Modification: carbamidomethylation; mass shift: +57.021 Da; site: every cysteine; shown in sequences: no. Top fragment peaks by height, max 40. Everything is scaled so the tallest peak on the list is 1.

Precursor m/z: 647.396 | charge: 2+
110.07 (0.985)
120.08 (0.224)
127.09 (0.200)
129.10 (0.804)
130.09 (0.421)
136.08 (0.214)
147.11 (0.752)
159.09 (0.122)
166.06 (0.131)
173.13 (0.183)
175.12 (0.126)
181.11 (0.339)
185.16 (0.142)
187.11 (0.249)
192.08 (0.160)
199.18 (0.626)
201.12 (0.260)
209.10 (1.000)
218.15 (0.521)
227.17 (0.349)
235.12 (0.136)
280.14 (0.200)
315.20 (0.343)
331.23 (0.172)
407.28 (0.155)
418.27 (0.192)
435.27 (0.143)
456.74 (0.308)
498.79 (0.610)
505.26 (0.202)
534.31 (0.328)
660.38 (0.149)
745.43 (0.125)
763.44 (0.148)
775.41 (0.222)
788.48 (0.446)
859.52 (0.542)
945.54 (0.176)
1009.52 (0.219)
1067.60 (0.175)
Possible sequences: {"LIAHAGSLLSLAK": 0.99}
Elemental formula: C59H104N16O16
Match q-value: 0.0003
Measured neutral mass: 1292.777 Da
Peak identities:
| m/z | ion |
|---|---|
| 110.07 | Imm-H |
| 129.10 | y1-H2O |
| 130.09 | y1-NH3 |
| 147.11 | y1 |
| 181.11 | int. AH-CO |
| 199.18 | a2 |
| 201.12 | y2-NH3 |
| 209.10 | int. AH |
| 218.15 | y2 |
| 227.17 | b2 |
| 280.14 | int. AHA |
| 331.23 | y3 |
| 407.28 | a4 |
| 418.27 | y4 |
| 435.27 | b4 |
| 498.79 | y10 2+ |
| 534.31 | y11 2+ |
| 745.43 | b8-H2O |
| 763.44 | b8 |
| 788.48 | y8 |
| 859.52 | y9 |
| 945.54 | b10-H2O |
| 1067.60 | y11 |

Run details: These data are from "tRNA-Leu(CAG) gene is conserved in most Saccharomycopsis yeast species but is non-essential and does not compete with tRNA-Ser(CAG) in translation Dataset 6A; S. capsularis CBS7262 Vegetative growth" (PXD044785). Sample: Saccharomycopsis capsularis. Cells scraped from YPD agar; Preomics iST lysis, LysC/trypsin digestion, optional iST column fractionation; C18 nanoLC (60 min for fractions, 180 min for whole lysate) on Q Exactive, DDA top-12 HCD. Sample details: strain: CBS7262; material: cells; time: vegetative growth, 3 days; medium: YPD agar. Digestion was done with trypsin. Run on Q Exactive, fragmented with HCD.